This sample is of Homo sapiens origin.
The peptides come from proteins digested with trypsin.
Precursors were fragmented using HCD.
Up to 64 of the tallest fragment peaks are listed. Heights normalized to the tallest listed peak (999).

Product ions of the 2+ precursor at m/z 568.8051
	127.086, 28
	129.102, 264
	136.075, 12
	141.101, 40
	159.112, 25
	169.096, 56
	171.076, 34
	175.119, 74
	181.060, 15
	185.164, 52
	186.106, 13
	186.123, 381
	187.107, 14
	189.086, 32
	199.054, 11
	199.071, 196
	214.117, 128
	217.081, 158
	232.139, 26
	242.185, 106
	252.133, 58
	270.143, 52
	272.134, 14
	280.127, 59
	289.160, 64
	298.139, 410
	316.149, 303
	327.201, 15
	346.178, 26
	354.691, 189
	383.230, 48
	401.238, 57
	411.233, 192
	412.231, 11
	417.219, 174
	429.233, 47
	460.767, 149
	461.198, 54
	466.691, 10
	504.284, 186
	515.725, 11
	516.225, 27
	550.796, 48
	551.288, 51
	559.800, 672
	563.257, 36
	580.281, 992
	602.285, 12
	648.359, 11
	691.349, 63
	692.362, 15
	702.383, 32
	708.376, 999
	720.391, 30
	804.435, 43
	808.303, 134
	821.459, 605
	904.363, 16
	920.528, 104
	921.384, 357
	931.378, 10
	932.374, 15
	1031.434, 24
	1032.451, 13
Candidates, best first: {"ESVIKYQNR": "almost certain"}
PTMs: none | Calculated mass: 1135.5986 Da | Precursor mass error: -2.6 ppm | Protein match: MORC family CW-type zinc finger protein 1 (MORC1, Q86VD1) | Residues: 553-561 | Order taken from the database: none
Annotated peaks: immonium Y = 136.08, int SV-CO = 159.11, int SV-H2O = 169.10, y1 = 175.12, int SV = 187.11, a2 = 189.09, b2-H2O = 199.07, b2 = 217.08, int IK = 242.19, y2-NH3 = 272.13, y2 = 289.16, b3-H2O = 298.14, b3 = 316.15, y5-NH3(2+) = 346.18, y5(2+) = 354.69, a4 = 401.24, y6(2+) = 411.23, y3 = 417.22, b4 = 429.23, y7(2+) = 460.77, y8(2+) = 504.28, precursor-H2O(2+) = 559.80, y4-NH3 = 563.26, y4 = 580.28, y5-NH3 = 691.35, b6-H2O = 702.38, y5 = 708.38, b6 = 720.39, y6-NH3 = 804.44, y6 = 821.46, y7 = 920.53